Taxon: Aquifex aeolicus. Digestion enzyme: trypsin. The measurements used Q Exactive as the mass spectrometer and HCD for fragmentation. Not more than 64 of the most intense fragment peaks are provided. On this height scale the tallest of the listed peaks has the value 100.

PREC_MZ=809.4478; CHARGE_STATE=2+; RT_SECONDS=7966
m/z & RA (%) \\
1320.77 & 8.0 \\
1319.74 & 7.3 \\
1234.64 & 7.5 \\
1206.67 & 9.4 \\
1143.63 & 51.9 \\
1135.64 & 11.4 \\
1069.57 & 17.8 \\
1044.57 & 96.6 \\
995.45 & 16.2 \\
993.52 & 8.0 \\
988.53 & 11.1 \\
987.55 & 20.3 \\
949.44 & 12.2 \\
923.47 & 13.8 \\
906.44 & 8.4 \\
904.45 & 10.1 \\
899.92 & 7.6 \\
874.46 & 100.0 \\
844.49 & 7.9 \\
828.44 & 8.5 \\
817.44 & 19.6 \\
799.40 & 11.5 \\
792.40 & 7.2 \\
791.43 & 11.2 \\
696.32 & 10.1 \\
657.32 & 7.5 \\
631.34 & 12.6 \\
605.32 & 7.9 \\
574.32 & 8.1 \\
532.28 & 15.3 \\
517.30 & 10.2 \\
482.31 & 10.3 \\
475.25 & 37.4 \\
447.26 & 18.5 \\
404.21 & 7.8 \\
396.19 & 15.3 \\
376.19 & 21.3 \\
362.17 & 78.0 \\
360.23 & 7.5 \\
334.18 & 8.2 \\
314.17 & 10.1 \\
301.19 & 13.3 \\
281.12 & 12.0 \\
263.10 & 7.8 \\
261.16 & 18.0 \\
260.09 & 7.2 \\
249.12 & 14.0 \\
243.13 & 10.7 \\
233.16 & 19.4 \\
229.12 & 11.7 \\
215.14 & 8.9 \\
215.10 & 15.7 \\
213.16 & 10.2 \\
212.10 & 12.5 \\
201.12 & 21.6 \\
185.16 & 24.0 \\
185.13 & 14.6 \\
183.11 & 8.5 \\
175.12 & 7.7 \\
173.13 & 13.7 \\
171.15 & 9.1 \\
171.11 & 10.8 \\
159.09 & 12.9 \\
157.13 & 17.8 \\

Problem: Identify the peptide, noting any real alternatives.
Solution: VDFIVGIGGGSVLDAAK (confidence 99%)

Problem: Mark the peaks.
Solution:
171.11	int GI
185.16	int IV-CO
201.12	y2-NH3
213.16	int IV
215.10	b2
229.12	int LD
233.16	int FI-CO
261.16	int FI
263.10	int DF
334.18	a3
360.23	int FIV
362.17	b3
376.19	int DFI
404.21	y4
447.26	a4
475.25	b4
517.30	y5
574.32	b5
631.34	b6
817.44	y9
874.46	y10
987.55	y11
1044.57	y12
1143.63	y13

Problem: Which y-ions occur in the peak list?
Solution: y4, y5, y9, y10, y11, y12 and y13.